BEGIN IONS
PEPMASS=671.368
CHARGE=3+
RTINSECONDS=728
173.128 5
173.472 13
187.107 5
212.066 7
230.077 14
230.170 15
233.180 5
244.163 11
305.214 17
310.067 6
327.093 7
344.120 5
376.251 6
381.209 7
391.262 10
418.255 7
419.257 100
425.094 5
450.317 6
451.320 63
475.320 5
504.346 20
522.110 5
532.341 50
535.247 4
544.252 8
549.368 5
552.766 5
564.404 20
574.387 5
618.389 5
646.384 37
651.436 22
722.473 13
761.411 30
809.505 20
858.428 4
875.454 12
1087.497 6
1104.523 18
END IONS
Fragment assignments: 451.320 = y1+ +K[iTRAQ8plex], 564.404 = y2+ +L, 651.436 = y3+ +S, 722.473 = y4+ +A, 809.505 = y5+ +S, 419.257 = b1+ +[iTRAQ8plex]-N, 532.341 = b2+ +I, 646.384 = b3+ +N, 761.411 = b4+ +D, 875.454 = b5+ +N, 1104.523 = b7+ +ND, 858.428 = b5-NH3+, 1087.497 = b7-NH3+, 391.262 = a1+, 504.346 = a2+, 618.389 = a3+, 187.107 = internal-VS, 230.077 = internal-ND, 344.120 = internal-NDN, 305.214 = whole tag
Suggested sequence: [iTRAQ8plex]-NINDNNDVSASLK[iTRAQ8plex], probability 99%
Matched intensity: 78%
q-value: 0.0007
Measured neutral mass: 2011.082 Da
Order taken from the database: N6-D7

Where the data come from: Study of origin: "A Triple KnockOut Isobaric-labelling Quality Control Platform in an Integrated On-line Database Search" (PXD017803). Source organism: Saccharomyces cerevisiae. Yeast digests labelled with TMTpro following the SL-TMT protocol; analysed on Orbitrap Fusion/Fusion Lumos by real-time search SPS-MS3 or high-resolution MS2. The digestion used trypsin. Precursor fragmentation: HCD.